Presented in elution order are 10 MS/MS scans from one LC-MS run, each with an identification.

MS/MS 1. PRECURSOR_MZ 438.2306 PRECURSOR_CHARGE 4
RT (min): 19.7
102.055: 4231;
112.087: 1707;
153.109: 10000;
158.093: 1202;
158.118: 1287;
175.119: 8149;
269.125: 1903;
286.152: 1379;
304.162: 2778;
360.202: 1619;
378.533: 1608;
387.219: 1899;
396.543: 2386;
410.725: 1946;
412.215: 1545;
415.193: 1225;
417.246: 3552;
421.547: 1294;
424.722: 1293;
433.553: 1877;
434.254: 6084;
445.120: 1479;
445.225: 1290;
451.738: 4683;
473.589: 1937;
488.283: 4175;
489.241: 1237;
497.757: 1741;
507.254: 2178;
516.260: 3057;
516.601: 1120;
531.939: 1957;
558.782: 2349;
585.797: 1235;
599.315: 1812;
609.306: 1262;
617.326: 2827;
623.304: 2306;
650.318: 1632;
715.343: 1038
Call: [+304.2054]-EEREEREALER, probability 99%
Molecular formula: C64[13C]7H120N23[15N]O27
Calculated mass: 1748.8960 Da
Mass error: -1.5 ppm
Intensity explained: 70%
Backbone bonds with an ion: 10 of 10
From protein: UBX domain-containing protein 1 (Ubxn1, Q499N6)
Position in protein: 110-120
Observed mass: 1748.893 Da
Order taken from the database: none
Explained peaks: 175.119 = y1 +R, 304.162 = y2 +E, 417.246 = y3 +L, 488.283 = y4 +A, 617.326 = y5 +E, 387.219 = y6 2+ +R, 451.738 = y7 2+ +E, 516.260 = y8 2+ +E, 396.543 = y9 3+ +R, 434.254 = b1 +[+304.2054]-E, 360.202 = b3 2+ +ER, 424.722 = b4 2+ +E, 489.241 = b5 2+ +E, 378.533 = b6 3+ +R, 421.547 = b7 3+ +E, 445.225 = b8 3+ +A, 158.093 = y1-NH3, 286.152 = y2-H2O, 599.315 = y5-H2O, 507.254 = y8-H2O 2+, 585.797 = y9-NH3 2+, 650.318 = y10-NH3 2+, 558.782 = b6-NH3 2+, 623.304 = b7-NH3 2+, 415.193 = internal ERE, 102.055 = imm(E), 112.087 = imm(R-NH3)

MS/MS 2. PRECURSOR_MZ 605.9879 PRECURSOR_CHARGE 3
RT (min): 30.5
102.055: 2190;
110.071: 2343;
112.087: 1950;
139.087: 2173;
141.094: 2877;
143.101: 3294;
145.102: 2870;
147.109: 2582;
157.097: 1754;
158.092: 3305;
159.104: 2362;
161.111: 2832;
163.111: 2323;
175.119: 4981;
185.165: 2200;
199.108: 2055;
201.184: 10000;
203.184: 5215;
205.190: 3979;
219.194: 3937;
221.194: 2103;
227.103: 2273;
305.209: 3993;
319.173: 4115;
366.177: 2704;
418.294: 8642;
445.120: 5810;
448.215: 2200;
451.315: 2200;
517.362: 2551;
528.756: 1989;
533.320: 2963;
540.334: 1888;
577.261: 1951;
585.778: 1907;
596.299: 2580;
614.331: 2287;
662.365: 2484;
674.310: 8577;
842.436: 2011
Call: [+304.2054]-LVENPERPEESGR, probability 99%
Molecular formula: C69[13C]7H126N23[15N]O27
Calculated mass: 1814.9429 Da
Mass error: -0.6 ppm
Intensity explained: 37%
Backbone bonds with an ion: 9 of 12
Observed mass: 1814.942 Da
Order taken from the database: P5-R7, S11-G12
Explained peaks: 175.119 = y1 +R, 319.173 = y3 +SG, 448.215 = y4 +E, 577.261 = y5 +E, 674.310 = y6 +P, 528.756 = y9 2+ +PER, 585.778 = y10 2+ +N, 418.294 = b1 +[+304.2054]-L, 517.362 = b2 +V, 158.092 = y1-NH3, 102.055 = imm(E), 112.087 = imm(R-NH3), 305.209 = whole tag

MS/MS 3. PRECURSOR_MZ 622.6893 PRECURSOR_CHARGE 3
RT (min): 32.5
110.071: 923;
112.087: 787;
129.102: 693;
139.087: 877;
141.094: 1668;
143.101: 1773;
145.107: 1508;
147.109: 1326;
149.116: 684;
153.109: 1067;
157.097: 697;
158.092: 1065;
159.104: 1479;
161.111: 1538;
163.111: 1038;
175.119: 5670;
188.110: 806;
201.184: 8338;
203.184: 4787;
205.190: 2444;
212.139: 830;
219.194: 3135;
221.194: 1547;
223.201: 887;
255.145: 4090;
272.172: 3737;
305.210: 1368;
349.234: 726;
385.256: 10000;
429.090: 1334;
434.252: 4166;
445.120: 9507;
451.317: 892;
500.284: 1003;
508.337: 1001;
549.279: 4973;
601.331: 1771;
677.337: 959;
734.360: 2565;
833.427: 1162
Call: [+304.2054]-EDQGVK[+304.2054]TDLPR, probability 99%
Molecular formula: C66[13C]14H136N22[15N]2O26
Calculated mass: 1865.0468 Da
Mass error: -0.4 ppm
Intensity explained: 47%
Backbone bonds with an ion: 10 of 10
From protein: non-specific serine/threonine protein kinase (Mast3, A0A8I6A5R8)
Position in protein: 337-347
Observed mass: 1865.046 Da
Order taken from the database: none
Explained peaks: 175.119 = y1 +R, 272.172 = y2 +P, 385.256 = y3 +L, 500.284 = y4 +D, 601.331 = y5 +T, 434.252 = b1 +[+304.2054]-E, 549.279 = b2 +D, 677.337 = b3 +Q, 734.360 = b4 +G, 833.427 = b5 +V, 158.092 = y1-NH3, 255.145 = y2-NH3, 129.102 = internal GV-CO, 157.097 = internal GV, 112.087 = imm(R-NH3), 305.210 = whole tag

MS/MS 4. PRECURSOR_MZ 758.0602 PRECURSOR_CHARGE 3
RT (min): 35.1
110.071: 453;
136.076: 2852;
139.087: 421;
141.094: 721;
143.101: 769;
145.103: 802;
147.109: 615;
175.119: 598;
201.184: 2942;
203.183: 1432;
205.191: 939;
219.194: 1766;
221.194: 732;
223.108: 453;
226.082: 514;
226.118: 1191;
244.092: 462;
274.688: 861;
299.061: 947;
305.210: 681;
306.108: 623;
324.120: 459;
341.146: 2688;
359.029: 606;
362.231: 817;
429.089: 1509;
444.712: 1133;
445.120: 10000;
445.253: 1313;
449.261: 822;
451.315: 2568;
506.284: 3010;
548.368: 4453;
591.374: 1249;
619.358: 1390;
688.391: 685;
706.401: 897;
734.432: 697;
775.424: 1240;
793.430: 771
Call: [+304.2054]-GSGISSYENNPQDAPK[+304.2054], probability 99%
Molecular formula: C83[13C]14H154N26[15N]2O34
Calculated mass: 2271.1593 Da
Mass error: -0.2 ppm
Intensity explained: 45%
Backbone bonds with an ion: 9 of 15
From protein: Ectonucleoside triphosphate diphosphohydrolase 3 (Entpd3, A0A0G2K5S7)
Position in protein: 100-115
Observed mass: 2271.159 Da
Order taken from the database: Y7-Q12, D13-A14
Explained peaks: 451.315 = y1 +K[+304.2054], 548.368 = y2 +P, 274.688 = y2 2+, 734.432 = y4 +DA, 362.231 = b1 +[+304.2054]-G, 449.261 = b2 +S, 506.284 = b3 +G, 619.358 = b4 +I, 706.401 = b5 +S, 793.430 = b6 +S, 688.391 = b5-H2O, 775.424 = b6-H2O, 591.374 = a4, 341.146 = internal PQD, 136.076 = imm(Y), 305.210 = whole tag

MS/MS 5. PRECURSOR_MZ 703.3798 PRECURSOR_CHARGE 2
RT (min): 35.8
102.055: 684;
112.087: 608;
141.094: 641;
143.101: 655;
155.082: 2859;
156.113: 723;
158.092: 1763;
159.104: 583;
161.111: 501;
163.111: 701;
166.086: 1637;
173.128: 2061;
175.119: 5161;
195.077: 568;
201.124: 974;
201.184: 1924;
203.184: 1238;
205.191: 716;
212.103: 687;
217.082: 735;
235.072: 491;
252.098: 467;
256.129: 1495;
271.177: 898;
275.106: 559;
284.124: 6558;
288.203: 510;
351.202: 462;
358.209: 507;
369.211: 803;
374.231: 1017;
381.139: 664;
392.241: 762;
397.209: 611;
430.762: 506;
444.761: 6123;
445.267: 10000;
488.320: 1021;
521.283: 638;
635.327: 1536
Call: [+304.2054]-SENPGEISLR, probability 99%
Molecular formula: C52[13C]7H100N17[15N]O21
Calculated mass: 1404.7516 Da
Mass error: -4.6 ppm
Intensity explained: 35%
Backbone bonds with an ion: 6 of 9
From protein: Sorting nexin (Snx18, D3ZZ38)
Position in protein: 13-22
Observed mass: 1404.745 Da
Order taken from the database: P4-E6, I7-S8
Explained peaks: 175.119 = y1 +R, 288.203 = y2 +L, 488.320 = y4 +IS, 392.241 = b1 +[+304.2054]-S, 521.283 = b2 +E, 635.327 = b3 +N, 158.092 = y1-NH3, 271.177 = y2-NH3, 358.209 = y3-NH3, 284.124 = internal PGE, 397.209 = internal PGEI, 102.055 = imm(E), 112.087 = imm(R-NH3)

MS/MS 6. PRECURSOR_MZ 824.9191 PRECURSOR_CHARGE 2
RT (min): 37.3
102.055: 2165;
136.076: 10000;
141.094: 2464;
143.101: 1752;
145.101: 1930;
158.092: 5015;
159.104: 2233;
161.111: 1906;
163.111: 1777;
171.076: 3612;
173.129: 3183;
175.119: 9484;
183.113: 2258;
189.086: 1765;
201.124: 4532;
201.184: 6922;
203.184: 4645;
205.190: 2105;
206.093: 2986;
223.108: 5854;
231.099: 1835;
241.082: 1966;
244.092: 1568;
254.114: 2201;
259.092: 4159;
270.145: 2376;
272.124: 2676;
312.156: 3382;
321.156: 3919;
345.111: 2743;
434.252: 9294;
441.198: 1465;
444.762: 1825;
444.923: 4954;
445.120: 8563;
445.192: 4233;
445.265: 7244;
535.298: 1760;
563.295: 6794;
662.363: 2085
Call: [+304.2054]-EEVTSTVSSSYR, probability 90%
Molecular formula: C62[13C]7H113N18[15N]O27
Calculated mass: 1647.8258 Da
Mass error: -1.3 ppm
Intensity explained: 33%
Backbone bonds with an ion: 4 of 11
From protein: Microtubule-associated protein 6 (Map6, Q63560)
Position in protein: 466-477
Observed mass: 1647.824 Da
Order taken from the database: T4-Y11
Explained peaks: 175.119 = y1 +R, 434.252 = b1 +[+304.2054]-E, 563.295 = b2 +E, 662.363 = b3 +V, 158.092 = y1-NH3, 321.156 = y2-NH3, 535.298 = a2, 102.055 = imm(E), 136.076 = imm(Y)

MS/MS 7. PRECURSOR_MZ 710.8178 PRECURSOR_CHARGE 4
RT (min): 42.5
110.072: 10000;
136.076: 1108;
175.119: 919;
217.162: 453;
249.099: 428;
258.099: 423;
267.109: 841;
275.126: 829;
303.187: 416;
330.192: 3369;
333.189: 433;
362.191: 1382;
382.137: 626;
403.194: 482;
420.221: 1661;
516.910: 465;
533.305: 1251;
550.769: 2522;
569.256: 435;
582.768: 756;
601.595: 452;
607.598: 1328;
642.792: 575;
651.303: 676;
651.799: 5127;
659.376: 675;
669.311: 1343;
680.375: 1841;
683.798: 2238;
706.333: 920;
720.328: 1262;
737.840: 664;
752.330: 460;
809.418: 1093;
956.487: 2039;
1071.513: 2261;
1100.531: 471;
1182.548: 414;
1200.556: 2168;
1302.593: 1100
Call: [+304.2054]-RM[+15.9949]DYYDSDHHEDFEFISGTR, probability 99%
Molecular formula: C116[13C]7H174N33[15N]O42S
Calculated mass: 2839.2451 Da
Mass error: -1.0 ppm
Intensity explained: 67%
Backbone bonds with an ion: 13 of 19
Observed mass: 2839.242 Da
Order taken from the database: R1-D3, Y4-D6, S7-D8, G18-T19
Explained peaks: 175.119 = y1 +R, 333.189 = y3 +GT, 420.221 = y4 +S, 533.305 = y5 +I, 680.375 = y6 +F, 809.418 = y7 +E, 956.487 = y8 +F, 1071.513 = y9 +D, 1200.556 = y10 +E, 669.311 = y11 2+ +H, 737.840 = y12 2+ +H, 362.191 = b3 2+ +[+304.2054]-RM[+15.9949]D, 582.768 = b6 2+ +YYD, 683.798 = b8 2+ +SD, 752.330 = b9 2+ +H, 403.194 = y4-NH3, 1182.548 = y10-H2O, 659.376 = b3-CH4SO, 1100.531 = b6-CH4SO, 1302.593 = b8-CH4SO, 249.099 = internal HE-H2O, 267.109 = internal HE, 275.126 = internal HH, 382.137 = internal HED, 110.072 = imm(H), 136.076 = imm(Y)

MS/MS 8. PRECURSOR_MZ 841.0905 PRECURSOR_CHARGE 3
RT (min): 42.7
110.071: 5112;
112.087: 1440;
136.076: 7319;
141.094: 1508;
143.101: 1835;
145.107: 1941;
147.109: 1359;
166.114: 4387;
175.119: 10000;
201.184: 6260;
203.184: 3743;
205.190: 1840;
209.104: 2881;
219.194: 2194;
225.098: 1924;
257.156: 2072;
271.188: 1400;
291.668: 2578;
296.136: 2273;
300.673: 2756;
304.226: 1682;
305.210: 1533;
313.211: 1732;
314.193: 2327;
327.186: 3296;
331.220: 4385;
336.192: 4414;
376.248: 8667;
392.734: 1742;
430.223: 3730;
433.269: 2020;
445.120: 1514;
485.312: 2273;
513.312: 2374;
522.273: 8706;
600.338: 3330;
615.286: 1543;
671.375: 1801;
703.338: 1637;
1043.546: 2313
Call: [+304.2054]-AHSALSGDYVIEDVQGEDRR, probability 90%
Molecular formula: C99[13C]7H169N32[15N]O38
Calculated mass: 2520.2511 Da
Mass error: -0.6 ppm
Intensity explained: 75%
Backbone bonds with an ion: 9 of 19
From protein: eEF1A lysine and N-terminal methyltransferase (Mettl13, A0A8I5ZV13)
Position in protein: 390-409
Observed mass: 2520.250 Da
Order taken from the database: S6-D8, Y9-D13, V14-D18
Explained peaks: 175.119 = y1 +R, 331.220 = y2 +R, 166.114 = y2 2+, 430.223 = y7 2+, 376.248 = b1 +[+304.2054]-A, 513.312 = b2 +H, 257.156 = b2 2+, 600.338 = b3 +S, 300.673 = b3 2+, 671.375 = b4 +A, 336.192 = b4 2+, 392.734 = b5 2+ +L, 1043.546 = b8 +SGD, 522.273 = b8 2+, 313.211 = y2-H2O, 314.193 = y2-NH3, 615.286 = y5-NH3, 291.668 = b3-H2O 2+, 327.186 = b4-H2O 2+, 485.312 = a2, 225.098 = internal HS, 296.136 = internal HSA, 110.071 = imm(H), 112.087 = imm(R-NH3), 136.076 = imm(Y), 305.210 = whole tag

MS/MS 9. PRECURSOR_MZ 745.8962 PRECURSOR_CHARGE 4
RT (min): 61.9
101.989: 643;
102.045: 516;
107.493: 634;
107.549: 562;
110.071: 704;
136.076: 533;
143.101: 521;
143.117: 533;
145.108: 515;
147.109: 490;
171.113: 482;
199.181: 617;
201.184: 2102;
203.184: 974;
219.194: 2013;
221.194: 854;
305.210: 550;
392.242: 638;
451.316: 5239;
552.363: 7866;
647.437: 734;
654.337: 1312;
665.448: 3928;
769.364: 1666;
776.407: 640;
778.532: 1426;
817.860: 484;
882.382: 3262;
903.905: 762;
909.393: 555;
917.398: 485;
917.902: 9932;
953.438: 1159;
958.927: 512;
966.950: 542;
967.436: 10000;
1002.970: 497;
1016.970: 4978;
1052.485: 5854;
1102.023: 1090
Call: [+304.2054]-SFDDSGNGYC[+57.0215]RAEAVVAVLLTK[+304.2054], probability 99%
Molecular formula: C116[13C]14H210N34[15N]2O41S
Calculated mass: 2979.5585 Da
Mass error: -1.0 ppm
Intensity explained: 81%
Backbone bonds with an ion: 13 of 21
From protein: Fatty acid synthase (Fasn, P12785)
Position in protein: 214-235
Observed mass: 2979.556 Da
Order taken from the database: F2-D3, S5-A12
Explained peaks: 451.316 = y1 +K[+304.2054], 552.363 = y2 +T, 665.448 = y3 +L, 778.532 = y4 +L, 776.407 = y19 3+, 392.242 = b1 +[+304.2054]-S, 654.337 = b3 +FD, 769.364 = b4 +D, 817.860 = b12 2+, 882.382 = b13 2+ +E, 917.902 = b14 2+ +A, 967.436 = b15 2+ +V, 1016.970 = b16 2+ +V, 1052.485 = b17 2+ +A, 1102.023 = b18 2+ +V, 647.437 = y3-H2O, 909.393 = b14-NH3 2+, 958.927 = b15-NH3 2+, 143.117 = internal AV-CO, 171.113 = internal AV, 136.076 = imm(Y), 305.210 = whole tag

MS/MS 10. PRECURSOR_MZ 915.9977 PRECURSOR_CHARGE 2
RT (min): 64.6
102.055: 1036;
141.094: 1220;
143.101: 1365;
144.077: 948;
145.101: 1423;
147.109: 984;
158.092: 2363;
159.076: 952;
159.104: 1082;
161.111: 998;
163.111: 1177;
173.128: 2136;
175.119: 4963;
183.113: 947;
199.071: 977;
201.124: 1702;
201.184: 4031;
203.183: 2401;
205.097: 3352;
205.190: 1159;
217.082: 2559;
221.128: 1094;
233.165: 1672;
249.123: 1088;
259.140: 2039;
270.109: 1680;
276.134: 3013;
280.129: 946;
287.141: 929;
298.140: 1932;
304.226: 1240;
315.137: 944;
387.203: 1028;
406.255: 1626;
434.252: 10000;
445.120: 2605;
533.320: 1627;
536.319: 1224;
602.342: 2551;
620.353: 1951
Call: [+304.2054]-EVSIFGAASELFTR, probability 90%
Molecular formula: C76[13C]7H131N20[15N]O25
Calculated mass: 1829.9830 Da
Mass error: -1.2 ppm
Intensity explained: 42%
Backbone bonds with an ion: 5 of 13
From protein: Hydroxymethylglutaryl-CoA lyase, mitochondrial (Hmgcl, P97519)
Position in protein: 123-136
Observed mass: 1829.981 Da
Order taken from the database: I4-E10, L11-T13
Explained peaks: 175.119 = y1 +R, 536.319 = y4 +LFT, 434.252 = b1 +[+304.2054]-E, 533.320 = b2 +V, 620.353 = b3 +S, 158.092 = y1-NH3, 259.140 = y2-NH3, 602.342 = b3-H2O, 406.255 = a1, 276.134 = internal FGA, 102.055 = imm(E)

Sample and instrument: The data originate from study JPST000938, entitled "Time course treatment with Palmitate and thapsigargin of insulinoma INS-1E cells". In terms of species, the sample is from Rattus rattus. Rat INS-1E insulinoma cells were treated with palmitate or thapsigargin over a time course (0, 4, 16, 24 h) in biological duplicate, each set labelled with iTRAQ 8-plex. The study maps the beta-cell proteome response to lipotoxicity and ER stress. Proteins digested, iTRAQ 8-plex labelled, pooled, fractionated by liquid chromatography (fractions each run separately), analysed by LC-MS/MS on LTQ Orbitrap Velos. Sample conditions: material: INS-1E insulinoma cells; strain: INS-1E. Proteolysis was carried out with trypsin. Fragmentation: HCD; instrument: LTQ Orbitrap Velos.